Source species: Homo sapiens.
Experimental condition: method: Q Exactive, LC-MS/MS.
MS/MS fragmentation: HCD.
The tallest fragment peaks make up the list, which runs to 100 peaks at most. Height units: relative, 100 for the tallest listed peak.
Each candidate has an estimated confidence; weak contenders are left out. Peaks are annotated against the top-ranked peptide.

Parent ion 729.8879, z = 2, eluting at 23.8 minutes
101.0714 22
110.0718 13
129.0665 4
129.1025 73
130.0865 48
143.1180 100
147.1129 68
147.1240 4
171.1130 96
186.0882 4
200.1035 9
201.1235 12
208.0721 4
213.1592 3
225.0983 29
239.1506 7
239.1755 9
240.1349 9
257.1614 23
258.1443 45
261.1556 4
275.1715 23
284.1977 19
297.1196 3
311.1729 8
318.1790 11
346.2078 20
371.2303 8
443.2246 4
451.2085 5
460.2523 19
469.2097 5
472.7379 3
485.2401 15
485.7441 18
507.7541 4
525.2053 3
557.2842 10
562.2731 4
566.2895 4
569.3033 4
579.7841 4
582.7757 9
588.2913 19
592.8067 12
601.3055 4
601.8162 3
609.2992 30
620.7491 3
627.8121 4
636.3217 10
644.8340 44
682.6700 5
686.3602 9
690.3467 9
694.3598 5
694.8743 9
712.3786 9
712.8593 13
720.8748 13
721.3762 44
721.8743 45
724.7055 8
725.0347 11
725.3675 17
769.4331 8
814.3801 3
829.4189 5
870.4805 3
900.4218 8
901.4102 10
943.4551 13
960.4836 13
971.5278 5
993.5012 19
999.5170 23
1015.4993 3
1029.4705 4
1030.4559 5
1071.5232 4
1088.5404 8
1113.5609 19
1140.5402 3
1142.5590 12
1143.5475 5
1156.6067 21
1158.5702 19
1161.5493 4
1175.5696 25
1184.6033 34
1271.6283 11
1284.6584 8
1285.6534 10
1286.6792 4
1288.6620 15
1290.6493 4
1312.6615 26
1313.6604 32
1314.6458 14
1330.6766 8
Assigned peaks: {"y1+": 147.1129, "y2+": 275.1715, "y3+": 346.2078, "y4+": 460.2523, "y6+": 690.3467, "y8+": 960.4836, "y9+": 1088.5404, "y10+": 1175.5696, "y10++": 588.2913, "y11+": 1288.6620, "y11++": 644.8340, "y12++": 694.3598, "b2+": 171.1130, "b3+": 284.1977, "b4+": 371.2303, "b7+": 769.4331, "b8+": 870.4805, "b9+": 999.5170, "b10+": 1113.5609, "b10++": 557.2842, "b11+": 1184.6033, "b11++": 592.8067, "b12+": 1312.6615, "y1-H2O+": 129.1025, "y1-NH3+": 130.0865, "y2-H2O+": 257.1614, "y2-NH3+": 258.1443, "y4-NH3+": 443.2246, "y7-NH3+": 829.4189, "y8-NH3+": 943.4551, "y9-NH3+": 1071.5232, "y10-NH3++": 579.7841, "y11-NH3+": 1271.6283, "y11-NH3++": 636.3217, "a2+": 143.1180, "a9+": 971.5278, "a11+": 1156.6067, "a12+": 1284.6584, "parent-H2O++": 720.8748, "parent-NH3++": 721.3762, "internal-NA": 186.0882, "internal-AQ": 200.1035, "internal-LS": 201.1235, "internal-VL": 213.1592, "immonium Q": 101.0714, "parent-NH3++ M+1": 721.8743, "a12+ M+1": 1285.6534, "b12+ M+1": 1313.6604}
Putative peptide: AVLSQNRTENAQK 0.99
Modified residues: none | Chemical formula: C59H103N21O22 | Bond coverage: 11 of 12 | Protein: Acetyl-CoA acetyltransferase, cytosolic (ACAT2, Q9BWD1) | Residues whose order the peaks leave open: N6-R7